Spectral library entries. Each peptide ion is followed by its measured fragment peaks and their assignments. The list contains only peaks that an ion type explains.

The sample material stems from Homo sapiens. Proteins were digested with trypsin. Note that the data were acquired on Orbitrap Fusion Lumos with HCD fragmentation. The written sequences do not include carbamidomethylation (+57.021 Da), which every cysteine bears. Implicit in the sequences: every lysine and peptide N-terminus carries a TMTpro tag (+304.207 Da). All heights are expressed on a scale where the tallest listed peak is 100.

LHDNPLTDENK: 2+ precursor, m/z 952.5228
305.2144 37 tag ion
390.3041 38 a1
418.2990 74 b1
451.3210 32 y1
555.3584 45 b2
565.3641 22 y2
670.3859 80 b3
694.4062 37 y3
743.8755 33 y10++
784.4277 100 b4
809.4336 37 y4
910.4831 34 y5
943.5178 40 prec-H2O++
944.0115 58 prec-NH3++
994.5685 21 b6
1077.6084 16 b7-H2O
1120.6184 91 y7
1210.6400 52 b8
1234.6632 57 y8
1349.6882 28 y9
1453.7231 16 b10
1486.7427 30 y10
Assignment confidence: 99%

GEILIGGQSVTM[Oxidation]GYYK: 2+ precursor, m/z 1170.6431
305.2144 12 tag ion
362.2360 11 b1
451.3203 51 y1
491.2786 45 b2
576.3691 12 a3
604.3631 60 b3
614.3839 33 y2
689.4519 7 a4
717.4470 100 b4
777.4482 11 y3
802.5351 7 a5
830.5312 82 b5
834.4688 30 y4
887.5535 16 b6
917.5058 19 y5-CH4SO
944.5720 11 b7
981.5054 7 y5
1018.5509 29 y6-CH4SO
1072.6301 20 b8
1082.5498 24 y6
1117.6228 5 y7-CH4SO
1131.6621 6 a9
1138.6426 84 prec-CH4SO++
1141.6592 7 b9-H2O
1159.6642 18 b9
1162.1345 7 prec-NH3++
1204.6527 16 y8-CH4SO
1240.7224 14 b10-H2O
1258.7323 12 b10
1268.6570 10 y8
1332.7155 7 y9-CH4SO
1359.7788 14 b11
1389.7319 14 y10-CH4SO
1446.7565 36 y11-CH4SO
1499.8383 7 b13-CH4SO
1506.8066 7 b12
1510.7524 20 y11
1559.8385 11 y12-CH4SO
1623.8331 8 y12
1672.9272 8 y13-CH4SO
1889.9563 6 b15
Assignment confidence: 99%

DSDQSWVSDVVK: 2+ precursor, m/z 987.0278
305.2146 21 tag ion
392.2467 16 a1
420.2419 32 b1
451.3204 100 y1
507.2743 8 b2
550.3889 41 y2
622.3006 57 b3
649.4570 47 y3
750.3591 30 b4
764.4837 20 y4
809.3963 7 a5
819.3817 7 b5-H2O
837.3904 36 b5
851.5156 61 y5
950.5834 32 y6
978.0261 19 prec-H2O++
995.4745 19 a6
1005.4598 18 b6-H2O
1023.4695 46 b6
1094.5421 7 a7
1122.5374 53 b7
1136.6622 20 y7
1209.5696 15 b8
1223.6934 14 y8
1324.5956 72 b9
1334.7257 9 y9-NH3
1335.7397 12 y9-NH3 iso1
1351.7520 17 y9
1395.6713 6 a10
1423.6637 36 b10
1522.7327 38 b11
1553.8103 17 y11
Assignment confidence: 99%